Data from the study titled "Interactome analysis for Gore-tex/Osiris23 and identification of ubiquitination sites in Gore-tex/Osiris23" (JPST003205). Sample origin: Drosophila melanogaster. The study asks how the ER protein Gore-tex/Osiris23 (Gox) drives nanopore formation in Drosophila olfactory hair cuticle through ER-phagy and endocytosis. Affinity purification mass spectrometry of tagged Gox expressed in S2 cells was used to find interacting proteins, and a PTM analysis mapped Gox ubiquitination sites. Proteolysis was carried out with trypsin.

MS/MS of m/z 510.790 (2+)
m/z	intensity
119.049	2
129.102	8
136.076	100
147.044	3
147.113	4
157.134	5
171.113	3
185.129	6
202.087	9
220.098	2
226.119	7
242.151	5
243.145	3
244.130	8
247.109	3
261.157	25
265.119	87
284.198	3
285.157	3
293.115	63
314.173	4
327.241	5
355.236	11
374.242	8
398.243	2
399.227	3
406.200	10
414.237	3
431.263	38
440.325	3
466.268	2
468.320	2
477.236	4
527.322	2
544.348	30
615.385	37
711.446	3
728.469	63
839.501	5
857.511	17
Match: YELAIGLNK (near certain, 99%)
Modified residues: none
Formula: C47H77N11O14
Monoisotopic mass: 1019.5651 Da
Cleavages seen: 8 of 8
Observed mass: 1019.565 Da
Residues whose order the peaks leave open: none
Peak identities:
129.102  y1-18
136.076  imm(Y)
147.113  y1
157.134  int. LA-28
171.113  int. IG
185.129  int. LA
242.151  int. AIG
243.145  y2-18
244.130  y2-17
261.157  y2
265.119  a2
284.198  int. IGL
285.157  int. GLN
293.115  b2
314.173  int. ELA
355.236  int. LAIG
374.242  y3
398.243  int. IGLN
406.200  b3
414.237  y4-17
431.263  y4
477.236  b4
527.322  y5-17
544.348  y5
615.385  y6
711.446  y7-17
728.469  y7
839.501  y8-18
857.511  y8